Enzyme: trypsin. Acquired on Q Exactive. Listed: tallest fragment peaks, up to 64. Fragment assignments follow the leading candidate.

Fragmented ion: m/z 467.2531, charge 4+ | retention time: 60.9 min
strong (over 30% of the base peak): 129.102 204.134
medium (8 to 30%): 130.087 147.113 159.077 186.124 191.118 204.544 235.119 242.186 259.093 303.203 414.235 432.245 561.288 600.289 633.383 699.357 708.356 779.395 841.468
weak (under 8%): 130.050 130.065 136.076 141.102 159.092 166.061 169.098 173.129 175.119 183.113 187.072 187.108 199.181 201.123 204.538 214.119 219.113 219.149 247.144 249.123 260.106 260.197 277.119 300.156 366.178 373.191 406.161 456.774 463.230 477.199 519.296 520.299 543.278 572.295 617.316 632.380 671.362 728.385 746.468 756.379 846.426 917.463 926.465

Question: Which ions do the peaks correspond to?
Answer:
y1-H2O: 129.102
y1-NH3: 130.087
y1: 147.113
y2-H2O: 186.124
y2-NH3: 187.108
y2: 204.134
b2: 242.186
y3: 303.203
internal HID: 366.178
internal FEE: 406.161
y4-H2O: 414.235
y4: 432.245
internal PHID: 463.230
internal AFEE: 477.199
y5-H2O: 543.278
y5: 561.288
internal PHIDH: 600.289
internal PHIDHV: 699.357
y6: 708.356
y7: 779.395
b7: 841.468
y8: 926.465

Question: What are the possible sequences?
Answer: IKPHIDHVFAFEEVGK
Probability correct: 0.99